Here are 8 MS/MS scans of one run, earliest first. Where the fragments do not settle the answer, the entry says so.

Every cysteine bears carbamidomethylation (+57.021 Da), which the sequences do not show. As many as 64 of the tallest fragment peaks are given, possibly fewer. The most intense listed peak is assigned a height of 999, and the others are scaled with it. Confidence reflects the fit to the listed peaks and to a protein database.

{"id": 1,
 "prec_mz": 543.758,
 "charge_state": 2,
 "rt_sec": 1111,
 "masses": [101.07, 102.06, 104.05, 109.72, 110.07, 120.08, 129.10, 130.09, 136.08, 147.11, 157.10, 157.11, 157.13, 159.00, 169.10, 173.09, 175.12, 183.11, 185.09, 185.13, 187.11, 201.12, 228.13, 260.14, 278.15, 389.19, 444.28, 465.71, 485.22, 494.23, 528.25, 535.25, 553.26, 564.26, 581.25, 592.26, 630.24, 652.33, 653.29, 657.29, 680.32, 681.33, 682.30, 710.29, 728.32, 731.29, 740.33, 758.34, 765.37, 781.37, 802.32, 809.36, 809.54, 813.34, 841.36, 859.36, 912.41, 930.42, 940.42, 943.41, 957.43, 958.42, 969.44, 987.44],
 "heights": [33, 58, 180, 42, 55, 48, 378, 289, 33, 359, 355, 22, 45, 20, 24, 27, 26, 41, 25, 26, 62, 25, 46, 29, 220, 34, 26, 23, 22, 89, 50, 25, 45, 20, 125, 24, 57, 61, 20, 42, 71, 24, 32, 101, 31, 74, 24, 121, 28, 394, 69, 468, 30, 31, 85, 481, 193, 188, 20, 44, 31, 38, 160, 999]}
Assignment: VGATTEVEMK and a sodium ion in place of a proton (+21.982 Da), position not fixed by the fragments (90%)
From protein: Chaperonin GroEL (groL, A0ABD4KMS5)
Position in protein: 381-390
Fragment annotation: 102.06: imm(E); 104.05: imm(M); 129.10: a2; 130.09: y1-NH3; 147.11: y1; 157.10: b2; 173.09: internal AT; 228.13: b3; 260.14: y2-H2O; 278.15: y2; 389.19: y3-H2O; 465.71: y8 2+; 485.22: y9-H2O 2+; 494.23: y9 2+; 553.26: a6; 581.25: b6; 652.33: a7; 657.29: y5; 680.32: b7; 740.33: y6-H2O; 758.34: y6; 781.37: a8; 809.36: b8; 912.41: y8-H2O; 930.42: y8; 969.44: y9-H2O; 987.44: y9

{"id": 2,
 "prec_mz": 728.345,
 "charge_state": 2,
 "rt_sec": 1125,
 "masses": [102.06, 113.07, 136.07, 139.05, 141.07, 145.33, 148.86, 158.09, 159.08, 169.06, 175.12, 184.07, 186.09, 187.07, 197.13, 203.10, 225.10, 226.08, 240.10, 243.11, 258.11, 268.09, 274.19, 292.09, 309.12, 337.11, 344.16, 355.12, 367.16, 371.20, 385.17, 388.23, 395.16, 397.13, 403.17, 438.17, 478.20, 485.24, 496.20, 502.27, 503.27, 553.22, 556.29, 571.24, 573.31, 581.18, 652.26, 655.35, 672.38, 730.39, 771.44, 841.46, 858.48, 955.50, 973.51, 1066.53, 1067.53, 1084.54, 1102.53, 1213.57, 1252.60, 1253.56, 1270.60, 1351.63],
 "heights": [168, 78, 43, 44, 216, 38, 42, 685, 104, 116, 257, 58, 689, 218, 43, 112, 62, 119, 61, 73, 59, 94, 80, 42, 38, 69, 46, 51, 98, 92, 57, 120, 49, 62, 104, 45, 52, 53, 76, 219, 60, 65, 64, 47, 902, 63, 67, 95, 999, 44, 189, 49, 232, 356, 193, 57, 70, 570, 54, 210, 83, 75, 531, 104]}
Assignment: no peptide assigned

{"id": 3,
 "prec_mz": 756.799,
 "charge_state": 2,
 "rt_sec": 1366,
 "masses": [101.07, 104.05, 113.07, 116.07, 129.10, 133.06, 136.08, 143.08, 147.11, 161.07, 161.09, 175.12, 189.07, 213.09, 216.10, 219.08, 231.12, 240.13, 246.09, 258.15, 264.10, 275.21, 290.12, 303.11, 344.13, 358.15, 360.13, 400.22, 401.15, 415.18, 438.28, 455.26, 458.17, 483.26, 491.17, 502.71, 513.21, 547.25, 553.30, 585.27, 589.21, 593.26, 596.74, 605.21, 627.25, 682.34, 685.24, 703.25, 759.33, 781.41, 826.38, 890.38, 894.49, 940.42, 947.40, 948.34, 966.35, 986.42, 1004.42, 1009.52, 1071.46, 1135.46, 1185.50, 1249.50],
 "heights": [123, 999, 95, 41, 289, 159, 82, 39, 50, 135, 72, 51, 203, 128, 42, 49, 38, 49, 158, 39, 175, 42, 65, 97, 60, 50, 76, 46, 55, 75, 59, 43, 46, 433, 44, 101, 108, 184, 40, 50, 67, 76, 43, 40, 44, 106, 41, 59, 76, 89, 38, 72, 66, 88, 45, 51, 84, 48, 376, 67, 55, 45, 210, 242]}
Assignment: KEAAM[Oxidation]PDMGGMGGMGG (99%)
Theoretical neutral mass: 1511.5877 Da
From protein: Chaperonin GroEL (groL, A0ABD4KMS5)
Position in protein: 527-542
Cleavage: one end was not made by the enzyme
Fragment annotation: 104.05: imm(M); 133.06: y2; 143.08: internal AA; 161.07: internal MG-CO; 189.07: internal MG; 213.09: internal PD; 219.08: internal AM[Oxidation]; 240.13: b2-H2O; 246.09: y3-H2O; 258.15: b2; 264.10: y3; 290.12: internal AAM[Oxidation]; 303.11: y4-H2O; 344.13: internal PDM; 400.22: b4; 401.15: internal PDMG; 458.17: internal PDMGG; 483.26: b5-CH4SO; 502.71: b10 2+; 547.25: b5; 589.21: internal PDMGGM; 596.74: b12 2+; 759.33: b7; 826.38: b8-CH4SO; 890.38: b8; 940.42: b10-CH4SO; 947.40: b9; 948.34: y11-H2O; 966.35: y11; 986.42: b10-H2O; 1004.42: b10; 1071.46: b11-CH4SO; 1135.46: b11; 1185.50: b13-CH4SO; 1249.50: b13

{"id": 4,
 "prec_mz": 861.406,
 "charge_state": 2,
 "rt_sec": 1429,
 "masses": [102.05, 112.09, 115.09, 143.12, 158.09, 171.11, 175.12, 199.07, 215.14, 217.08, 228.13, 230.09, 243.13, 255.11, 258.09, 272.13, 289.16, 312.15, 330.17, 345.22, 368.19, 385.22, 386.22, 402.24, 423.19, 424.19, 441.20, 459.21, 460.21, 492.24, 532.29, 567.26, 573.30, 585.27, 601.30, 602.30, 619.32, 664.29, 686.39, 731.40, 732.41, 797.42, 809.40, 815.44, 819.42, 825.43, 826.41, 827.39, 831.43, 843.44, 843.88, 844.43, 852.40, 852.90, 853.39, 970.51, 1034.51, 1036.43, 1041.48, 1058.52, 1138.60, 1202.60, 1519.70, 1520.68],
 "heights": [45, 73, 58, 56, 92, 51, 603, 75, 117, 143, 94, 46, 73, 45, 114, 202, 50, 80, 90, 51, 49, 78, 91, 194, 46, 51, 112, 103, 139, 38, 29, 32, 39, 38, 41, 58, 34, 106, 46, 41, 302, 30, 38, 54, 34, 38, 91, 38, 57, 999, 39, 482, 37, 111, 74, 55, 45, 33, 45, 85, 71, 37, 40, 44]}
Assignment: VAGLEGDNEEQNVGIR with a sodium ion in place of a proton (+21.982 Da); the site is not settled (90%)
From protein: Chaperonin GroEL (groL, A0ABD4KMS5)
Position in protein: 426-441
Fragment annotation: 102.05: imm(E); 112.09: imm(R-NH3); 143.12: a2; 158.09: y1-NH3; 171.11: b2; 175.12: y1; 228.13: b3; 345.22: y3; 492.24: b5; 664.29: b7; 686.39: y6; 797.42: y7-H2O; 815.44: y7; 852.40: parent-H2O 2+; 852.90: parent-NH3 2+; 1036.43: b10; 1041.48: y9-NH3; 1058.52: y9

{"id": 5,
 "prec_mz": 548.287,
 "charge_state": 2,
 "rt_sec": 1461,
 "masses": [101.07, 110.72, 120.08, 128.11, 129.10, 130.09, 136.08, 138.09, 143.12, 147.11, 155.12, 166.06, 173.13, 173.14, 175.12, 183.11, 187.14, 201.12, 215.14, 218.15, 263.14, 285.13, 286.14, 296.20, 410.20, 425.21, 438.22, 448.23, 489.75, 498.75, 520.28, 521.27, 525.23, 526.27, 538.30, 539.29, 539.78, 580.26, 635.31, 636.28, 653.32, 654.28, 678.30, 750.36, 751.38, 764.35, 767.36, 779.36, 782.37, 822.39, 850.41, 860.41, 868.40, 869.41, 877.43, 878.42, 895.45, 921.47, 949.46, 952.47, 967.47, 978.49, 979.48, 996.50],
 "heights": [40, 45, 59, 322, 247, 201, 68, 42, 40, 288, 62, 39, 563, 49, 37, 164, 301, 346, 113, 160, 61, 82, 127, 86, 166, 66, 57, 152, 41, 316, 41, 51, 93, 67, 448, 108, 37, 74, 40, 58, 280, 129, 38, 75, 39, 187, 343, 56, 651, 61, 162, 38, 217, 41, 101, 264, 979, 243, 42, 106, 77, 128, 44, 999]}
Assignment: VTLEDLGQAK with a sodium ion in place of a proton (+21.982 Da); the site is not settled (90%)
Fragment annotation: 101.07: imm(Q); 129.10: y1-H2O; 130.09: y1-NH3; 147.11: y1; 173.13: a2; 183.11: b2-H2O; 187.14: internal TL-CO; 201.12: b2; 215.14: internal TL; 218.15: y2; 296.20: b3-H2O; 448.23: y8 2+; 489.75: y9-H2O 2+; 498.75: y9 2+; 539.78: parent-NH3 2+; 580.26: b5; 635.31: y6-H2O; 653.32: y6; 750.36: b7; 764.35: y7-H2O; 782.37: y7; 860.41: b8-H2O; 877.43: y8-H2O; 878.42: b8; 895.45: y8; 921.47: a9; 949.46: b9; 978.49: y9-H2O; 979.48: y9-NH3; 996.50: y9

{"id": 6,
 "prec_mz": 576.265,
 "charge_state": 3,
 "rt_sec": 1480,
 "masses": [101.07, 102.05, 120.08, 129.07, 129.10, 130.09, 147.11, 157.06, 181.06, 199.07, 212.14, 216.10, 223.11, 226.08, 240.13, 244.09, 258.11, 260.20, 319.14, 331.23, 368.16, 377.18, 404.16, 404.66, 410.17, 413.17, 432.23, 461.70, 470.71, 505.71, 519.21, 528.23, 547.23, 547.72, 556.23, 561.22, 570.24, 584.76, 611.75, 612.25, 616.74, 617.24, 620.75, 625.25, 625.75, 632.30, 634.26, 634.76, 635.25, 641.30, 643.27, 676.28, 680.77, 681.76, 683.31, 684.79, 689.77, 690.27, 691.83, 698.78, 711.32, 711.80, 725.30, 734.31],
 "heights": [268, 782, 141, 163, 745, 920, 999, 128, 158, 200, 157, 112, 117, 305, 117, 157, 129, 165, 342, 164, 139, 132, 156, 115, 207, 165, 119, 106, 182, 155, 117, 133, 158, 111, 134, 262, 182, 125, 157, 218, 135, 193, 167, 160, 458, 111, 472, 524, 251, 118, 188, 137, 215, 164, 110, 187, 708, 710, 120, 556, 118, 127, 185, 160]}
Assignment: ENTTIIDGAGEEQAIK, carrying a calcium ion in place of two protons (+37.947 Da) at an undetermined site (90%)
Fragment annotation: 101.07: imm(Q); 102.05: a1; 129.10: y1-H2O; 130.09: y1-NH3; 147.11: y1; 216.10: a2; 226.08: b2-H2O; 244.09: b2; 258.11: internal AGE; 260.20: y2; 331.23: y3; 519.21: y10-H2O 2+; 584.76: y11 2+; 632.30: y12-H2O 2+; 641.30: y12 2+; 683.31: y13-NH3 2+; 691.83: y13 2+

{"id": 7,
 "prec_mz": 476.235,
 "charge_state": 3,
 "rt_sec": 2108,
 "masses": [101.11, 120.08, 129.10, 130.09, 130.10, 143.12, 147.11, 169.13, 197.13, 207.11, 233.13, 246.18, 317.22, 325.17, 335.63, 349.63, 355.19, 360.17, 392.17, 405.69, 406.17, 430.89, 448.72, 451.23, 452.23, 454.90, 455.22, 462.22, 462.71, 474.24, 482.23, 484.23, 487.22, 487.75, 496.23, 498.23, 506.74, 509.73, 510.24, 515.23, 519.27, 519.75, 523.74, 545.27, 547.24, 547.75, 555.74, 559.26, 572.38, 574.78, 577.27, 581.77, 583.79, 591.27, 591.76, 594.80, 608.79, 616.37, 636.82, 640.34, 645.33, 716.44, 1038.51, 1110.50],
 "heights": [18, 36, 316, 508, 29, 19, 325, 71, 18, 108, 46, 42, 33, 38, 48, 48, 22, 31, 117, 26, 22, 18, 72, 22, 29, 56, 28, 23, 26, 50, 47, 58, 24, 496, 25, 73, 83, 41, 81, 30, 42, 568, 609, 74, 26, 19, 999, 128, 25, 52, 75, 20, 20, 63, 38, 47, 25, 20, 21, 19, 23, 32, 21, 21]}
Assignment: M[Oxidation]LEGVNILADAVK + a calcium ion in place of two protons (+37.947 Da) (site open) (90%)
From protein: Chaperonin GroEL (groL, A0ABD4KMS5)
Position in protein: 16-28
Fragment annotation: 101.11: imm(K); 129.10: y1-H2O; 130.09: y1-NH3; 147.11: y1; 197.13: b2-CH4SO; 233.13: a2; 246.18: y2; 317.22: y3; 454.90: parent-CH4SO 3+; 574.78: y11-H2O 2+; 583.79: y11 2+; 616.37: y6; 640.34: y12 2+; 1110.50: b10

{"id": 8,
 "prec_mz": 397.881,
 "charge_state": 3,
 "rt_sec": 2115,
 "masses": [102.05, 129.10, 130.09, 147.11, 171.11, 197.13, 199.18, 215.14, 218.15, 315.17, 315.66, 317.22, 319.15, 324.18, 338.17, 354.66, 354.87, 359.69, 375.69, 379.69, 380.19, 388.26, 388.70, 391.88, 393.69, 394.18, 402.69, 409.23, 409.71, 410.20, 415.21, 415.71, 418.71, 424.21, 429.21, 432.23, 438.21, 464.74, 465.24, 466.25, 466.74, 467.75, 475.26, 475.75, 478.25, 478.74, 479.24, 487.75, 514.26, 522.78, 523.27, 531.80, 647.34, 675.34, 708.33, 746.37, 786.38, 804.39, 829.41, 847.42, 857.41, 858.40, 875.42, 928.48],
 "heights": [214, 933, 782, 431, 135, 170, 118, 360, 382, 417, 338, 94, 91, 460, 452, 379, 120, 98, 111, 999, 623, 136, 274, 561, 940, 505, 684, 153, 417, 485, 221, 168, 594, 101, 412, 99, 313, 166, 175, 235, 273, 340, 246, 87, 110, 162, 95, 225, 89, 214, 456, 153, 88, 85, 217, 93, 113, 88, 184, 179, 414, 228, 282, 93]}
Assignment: ELLPALEAVAK and a calcium ion in place of two protons (+37.947 Da), position not fixed by the fragments (90%)
Fragment annotation: 102.05: a1; 129.10: y1-H2O; 130.09: y1-NH3; 147.11: y1; 215.14: a2; 218.15: y2; 317.22: y3; 354.87: y10 3+; 388.26: y4; 391.88: parent-H2O 3+; 409.71: y8-H2O 2+; 410.20: y8-NH3 2+; 418.71: y8 2+; 466.25: y9-H2O 2+; 466.74: y9-NH3 2+; 475.26: y9 2+; 531.80: y10 2+; 786.38: b7-H2O; 804.39: b7; 847.42: a8; 857.41: b8-H2O; 875.42: b8

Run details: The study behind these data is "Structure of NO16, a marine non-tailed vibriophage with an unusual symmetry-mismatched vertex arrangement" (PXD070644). Organisms in this study: Vibrio anguillarum and Elsinorevirus NO16. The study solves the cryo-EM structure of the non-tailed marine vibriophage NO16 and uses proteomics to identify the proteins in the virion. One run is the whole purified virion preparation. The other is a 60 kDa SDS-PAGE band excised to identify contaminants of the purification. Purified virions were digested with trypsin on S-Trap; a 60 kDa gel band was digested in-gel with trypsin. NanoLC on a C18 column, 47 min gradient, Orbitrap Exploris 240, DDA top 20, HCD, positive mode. Conditions of this sample: material: SDS-PAGE gel band (60 kDa) of purified phage preparation; extract: in-gel trypsin digestion. Protease: trypsin. Instrument used: Orbitrap Exploris 240. Fragmentation used: HCD.